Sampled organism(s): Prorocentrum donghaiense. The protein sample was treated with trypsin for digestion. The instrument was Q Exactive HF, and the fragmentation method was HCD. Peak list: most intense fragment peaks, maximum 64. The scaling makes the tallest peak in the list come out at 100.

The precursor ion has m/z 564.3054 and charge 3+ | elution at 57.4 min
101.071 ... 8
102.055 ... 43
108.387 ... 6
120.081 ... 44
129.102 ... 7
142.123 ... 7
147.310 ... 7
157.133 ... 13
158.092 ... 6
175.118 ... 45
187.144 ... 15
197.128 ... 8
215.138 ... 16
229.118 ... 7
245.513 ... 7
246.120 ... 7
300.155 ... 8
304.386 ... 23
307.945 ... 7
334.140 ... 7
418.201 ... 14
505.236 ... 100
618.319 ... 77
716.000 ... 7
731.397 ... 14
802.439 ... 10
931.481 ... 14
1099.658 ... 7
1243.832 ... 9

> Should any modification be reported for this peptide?
Negative.

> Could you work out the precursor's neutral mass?
The expression (m/z − 1.00728) × 3 evaluates to 1689.894 Da.

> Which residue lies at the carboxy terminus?
Arginine, i.e. R.

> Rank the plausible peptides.
LTIGEFVEALLSQDR - 0.99

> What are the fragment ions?
101.071 -> imm. Q; 102.055 -> imm. E; 120.081 -> imm. F; 158.092 -> y1-NH3; 175.118 -> y1; 187.144 -> a2; 197.128 -> b2-H2O; 215.138 -> b2; 229.118 -> internal VE; 300.155 -> internal IGE; 334.140 -> internal GEF; 418.201 -> y3; 505.236 -> y4; 618.319 -> y5; 731.397 -> y6; 802.439 -> y7; 931.481 -> y8

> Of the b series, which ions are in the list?
b2.